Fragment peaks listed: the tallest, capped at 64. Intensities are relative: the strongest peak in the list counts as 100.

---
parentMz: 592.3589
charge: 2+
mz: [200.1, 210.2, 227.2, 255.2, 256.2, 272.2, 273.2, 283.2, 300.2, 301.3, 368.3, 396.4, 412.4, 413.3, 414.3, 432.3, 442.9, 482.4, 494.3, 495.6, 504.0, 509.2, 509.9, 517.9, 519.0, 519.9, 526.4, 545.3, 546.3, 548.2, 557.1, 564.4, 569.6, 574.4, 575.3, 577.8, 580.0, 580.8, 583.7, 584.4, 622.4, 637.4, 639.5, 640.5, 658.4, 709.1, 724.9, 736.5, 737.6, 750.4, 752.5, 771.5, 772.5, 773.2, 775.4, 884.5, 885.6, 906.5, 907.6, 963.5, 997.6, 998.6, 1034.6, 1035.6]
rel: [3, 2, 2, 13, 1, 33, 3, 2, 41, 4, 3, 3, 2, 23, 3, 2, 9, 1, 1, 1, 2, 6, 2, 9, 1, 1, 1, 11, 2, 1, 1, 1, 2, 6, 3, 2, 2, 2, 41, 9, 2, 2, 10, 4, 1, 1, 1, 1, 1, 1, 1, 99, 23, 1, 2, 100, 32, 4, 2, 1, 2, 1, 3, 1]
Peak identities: y4 at 432.3, y5 at 545.3, y7 at 771.5, y8 at 884.5, y8(2+) at 442.9, b2 at 300.2, b3 at 413.3, b5 at 639.5, y2-H2O at 200.1, b2-NH3 at 283.2, a2 at 272.2, p-H2O(2+) at 583.7, y5 iso1 at 546.3, b5 iso1 at 640.5, y7 iso1 at 772.5, y8 iso1 at 885.6
Best candidate: WILPELTLAK
Confidence in the match: near certain
PTMs: none
Elemental formula: C58H94N12O14
Monoisotopic mass: 1182.7012 Da
Mass error: +1.7 ppm
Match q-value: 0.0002

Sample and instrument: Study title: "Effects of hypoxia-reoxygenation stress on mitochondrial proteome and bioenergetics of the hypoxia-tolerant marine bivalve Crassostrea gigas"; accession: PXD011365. Derived from Magallana gigas. Sample details: material: gill mitochondria; extract: phosphoprotein-enriched mitochondrial proteins. Peptides were produced with trypsin as the protease. The fragment scans are low resolution (about ±0.5 m/z).